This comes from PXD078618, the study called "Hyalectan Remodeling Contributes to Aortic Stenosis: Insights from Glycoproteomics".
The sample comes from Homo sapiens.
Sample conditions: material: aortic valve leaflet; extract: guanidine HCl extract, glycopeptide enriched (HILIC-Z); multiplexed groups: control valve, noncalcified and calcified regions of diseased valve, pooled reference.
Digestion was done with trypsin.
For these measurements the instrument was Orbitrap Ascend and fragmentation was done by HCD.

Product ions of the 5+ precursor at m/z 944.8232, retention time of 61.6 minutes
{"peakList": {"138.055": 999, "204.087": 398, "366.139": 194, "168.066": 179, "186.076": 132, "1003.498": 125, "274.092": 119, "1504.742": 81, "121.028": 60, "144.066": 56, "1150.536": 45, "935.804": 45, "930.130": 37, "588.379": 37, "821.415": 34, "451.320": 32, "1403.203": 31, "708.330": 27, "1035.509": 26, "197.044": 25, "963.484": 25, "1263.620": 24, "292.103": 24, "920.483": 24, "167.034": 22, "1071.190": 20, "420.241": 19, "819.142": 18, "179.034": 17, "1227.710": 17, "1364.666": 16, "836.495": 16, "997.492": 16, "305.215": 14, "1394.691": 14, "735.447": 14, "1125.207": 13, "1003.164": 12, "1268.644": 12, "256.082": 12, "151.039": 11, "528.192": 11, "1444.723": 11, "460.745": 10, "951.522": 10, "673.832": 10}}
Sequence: [TMTpro]-DQC[Carbamidomethyl]IVDDITYNVN[Glycan:HexNAc4Hex5NeuAc1]DTFHK[TMTpro] as its M+1 isotope 0.90
Mods: a TMTpro tag on the N-terminus, carbamidomethylation on C3, an N-glycan of composition HexNAc4Hex5NeuAc1 on N13 and a TMTpro tag on K18 | Formula: C183[13C]14H310N32[15N]4O93S | Calculated mass: 4718.0707 Da | Share of listed intensity explained: 89% | Bonds covered: 13 of 17 | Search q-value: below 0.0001 | Protein: Fibronectin (FN1, P02751) | Position in protein: 516-533 | Protein's organism: Homo sapiens | Stretches of unproven order: Q2-C3, Y10-N13
Marked peaks:
- 138.055: HexNAc fragment oxonium
- 204.087: HexNAc oxonium
- 366.139: HexHexNAc oxonium
- 168.066: HexNAc-2H2O oxonium
- 186.076: HexNAc-H2O oxonium
- 1003.498: Y1^3
- 274.092: NeuAc-H2O oxonium
- 1504.742: Y1^2
- 144.066: HexNAc fragment oxonium
- 1150.536: b7
- 935.804: Y0^3
- 588.379: y2
- 821.415: b4
- 451.320: y1
- 1403.203: Y0^2
- 708.330: b3
- 1035.509: b6
- 1263.620: b8
- 292.103: NeuAc oxonium
- 920.483: b5
- 1071.190: Y2^3
- 420.241: b1
- 1364.666: b9
- 836.495: y4
- 305.215: whole tag
- 735.447: y3
- 1125.207: Y3^3
- 528.192: Hex2HexNAc oxonium
- 951.522: y5